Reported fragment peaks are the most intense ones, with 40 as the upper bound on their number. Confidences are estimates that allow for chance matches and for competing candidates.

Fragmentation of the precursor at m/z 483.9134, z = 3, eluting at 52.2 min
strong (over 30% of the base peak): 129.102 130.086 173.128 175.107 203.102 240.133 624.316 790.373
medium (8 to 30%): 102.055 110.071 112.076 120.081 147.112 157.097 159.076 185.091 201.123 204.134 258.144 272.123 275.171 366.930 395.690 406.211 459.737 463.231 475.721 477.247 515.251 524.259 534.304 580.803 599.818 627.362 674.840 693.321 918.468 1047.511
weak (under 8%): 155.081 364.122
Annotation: 102.055: E immonium | 129.102: y1-18 | 130.086: y1-17 | 147.112: y1 | 173.128: SL-28 internal | 175.107: a2 | 185.091: b2-18 | 201.123: SL internal | 203.102: b2 | 204.134: y2 | 258.144: y3-17 | 272.123: b3-18 | 275.171: y3 | 395.690: y8^2+ | 406.211: y4 | 459.737: y9^2+ | 477.247: y5 | 515.251: y10-18^2+ | 524.259: y10^2+ | 580.803: y11^2+ | 624.316: y12^2+ | 674.840: y13^2+ | 693.321: y7 | 790.373: y8 | 918.468: y9 | 1047.511: y10
Shortlist:
1. TTSLEKPSEAMAGK (99%)
Mods: none; Molecular formula: C60H104N16O23S; Theoretical neutral mass: 1448.7181 Da; Explained intensity: 78%; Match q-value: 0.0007; Observed mass: 1448.718 Da; Order not shown by the fragments: S8-E9

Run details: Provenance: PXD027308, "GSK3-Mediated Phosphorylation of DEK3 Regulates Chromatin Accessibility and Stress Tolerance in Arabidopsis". The material is from Arabidopsis thaliana. Recorded for this sample: material: seedling nuclei; time: 10 days old; genotype: DEK3 T313A-GFP (phospho-null); treatment: GFP immunoprecipitation; extract: anti-GFP pull-down of cross-linked nuclear extract. The proteins had been digested by trypsin. MS2 spectra: HCD, acquired on Q Exactive.